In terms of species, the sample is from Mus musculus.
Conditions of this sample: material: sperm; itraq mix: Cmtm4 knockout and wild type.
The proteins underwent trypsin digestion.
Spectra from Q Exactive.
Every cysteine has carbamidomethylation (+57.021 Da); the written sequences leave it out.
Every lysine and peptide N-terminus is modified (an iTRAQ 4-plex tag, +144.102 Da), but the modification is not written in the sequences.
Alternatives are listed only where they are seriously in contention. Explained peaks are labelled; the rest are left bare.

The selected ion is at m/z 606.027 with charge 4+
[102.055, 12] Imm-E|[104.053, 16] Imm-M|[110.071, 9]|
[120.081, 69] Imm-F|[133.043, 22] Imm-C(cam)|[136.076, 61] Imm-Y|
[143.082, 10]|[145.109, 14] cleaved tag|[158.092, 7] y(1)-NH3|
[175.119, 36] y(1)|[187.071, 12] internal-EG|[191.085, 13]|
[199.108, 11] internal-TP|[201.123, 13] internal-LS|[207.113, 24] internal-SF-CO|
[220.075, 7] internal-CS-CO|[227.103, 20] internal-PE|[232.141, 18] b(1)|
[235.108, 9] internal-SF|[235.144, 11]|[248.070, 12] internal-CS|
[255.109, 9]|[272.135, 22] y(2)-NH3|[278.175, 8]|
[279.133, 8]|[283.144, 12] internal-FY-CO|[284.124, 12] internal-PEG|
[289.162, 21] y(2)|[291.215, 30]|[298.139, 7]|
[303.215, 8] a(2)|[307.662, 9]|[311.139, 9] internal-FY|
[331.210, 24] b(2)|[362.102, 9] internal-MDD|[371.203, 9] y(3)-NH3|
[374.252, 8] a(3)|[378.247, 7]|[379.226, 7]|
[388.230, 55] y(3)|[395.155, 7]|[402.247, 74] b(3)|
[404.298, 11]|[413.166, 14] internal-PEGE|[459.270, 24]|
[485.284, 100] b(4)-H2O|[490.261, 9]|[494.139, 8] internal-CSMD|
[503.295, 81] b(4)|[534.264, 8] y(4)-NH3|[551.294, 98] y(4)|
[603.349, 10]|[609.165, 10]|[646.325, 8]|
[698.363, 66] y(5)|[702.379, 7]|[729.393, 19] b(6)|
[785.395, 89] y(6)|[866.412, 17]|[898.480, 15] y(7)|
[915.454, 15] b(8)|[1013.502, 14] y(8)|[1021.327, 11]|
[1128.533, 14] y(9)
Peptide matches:
1) SVATPEGECSMDDLSFYVNR: very high, 99%
Modifications: only the fixed ones; Molecular formula: C99[13C]3H157N26[15N]O37S2; Monoisotopic mass: 2420.0746 Da; Cleavages seen: 15 of 19; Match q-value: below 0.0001; Protein match: A-kinase anchor protein 4 (Akap4, Q60662); Protein's organism: Mus musculus; Measured neutral mass: 2420.079 Da; Residues whose order the peaks leave open: P5-E6, G7-E8, C9-M11